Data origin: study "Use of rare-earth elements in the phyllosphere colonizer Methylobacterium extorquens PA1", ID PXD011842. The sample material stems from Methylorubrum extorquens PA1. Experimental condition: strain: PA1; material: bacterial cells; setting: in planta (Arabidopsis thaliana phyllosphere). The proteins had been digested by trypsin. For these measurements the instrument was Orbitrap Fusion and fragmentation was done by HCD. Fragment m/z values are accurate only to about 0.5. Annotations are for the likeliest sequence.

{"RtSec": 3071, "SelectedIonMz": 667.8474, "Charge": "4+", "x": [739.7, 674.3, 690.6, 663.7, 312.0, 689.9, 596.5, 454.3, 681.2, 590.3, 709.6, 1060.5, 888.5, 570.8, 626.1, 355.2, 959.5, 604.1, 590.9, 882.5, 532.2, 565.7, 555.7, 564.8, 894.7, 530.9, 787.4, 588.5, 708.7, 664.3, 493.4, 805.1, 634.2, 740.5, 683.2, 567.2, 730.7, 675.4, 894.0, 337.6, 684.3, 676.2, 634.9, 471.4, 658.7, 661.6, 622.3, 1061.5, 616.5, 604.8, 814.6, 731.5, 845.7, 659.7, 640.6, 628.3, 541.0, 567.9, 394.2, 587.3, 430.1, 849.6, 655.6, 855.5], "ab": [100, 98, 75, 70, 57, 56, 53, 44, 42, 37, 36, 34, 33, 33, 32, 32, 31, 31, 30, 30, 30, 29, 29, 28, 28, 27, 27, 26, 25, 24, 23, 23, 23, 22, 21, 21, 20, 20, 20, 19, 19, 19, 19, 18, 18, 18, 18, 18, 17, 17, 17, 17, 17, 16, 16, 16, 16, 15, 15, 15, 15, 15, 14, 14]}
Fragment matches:
y2 +HR	312.0
y4 +C[+57.0215]D	587.3
y5 +S	674.3
y6 +L	787.4
y7 +T	888.5
y8 +A	959.5
y9 +T	1060.5
y15^2	845.7
y16^2 +P	894.0
b3 +RVV	355.2
b4 +V	454.3
b8	882.5
b10^2 +PT	541.0
b12^2 +VA	626.1
b13^2 +Q	689.9
b14^2 +V	739.7
b15^2 +M	805.1
b16^2 +T	855.5
b16^3	570.8
y16^3 or y10^2	596.5
precursor-H2O^4	663.7
y5+i	675.4
y9+i	1061.5
Best hit: RVVVKDGQPTVAQVMTATLSC[+57.0215]DHR
Estimated probability: 99%
Calculated mass: 2667.3585 Da | Precursor error: +0.8 ppm | Share of listed intensity explained: 48% | Bond coverage: 15 of 23 | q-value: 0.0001 | Neutral mass: 2667.360 Da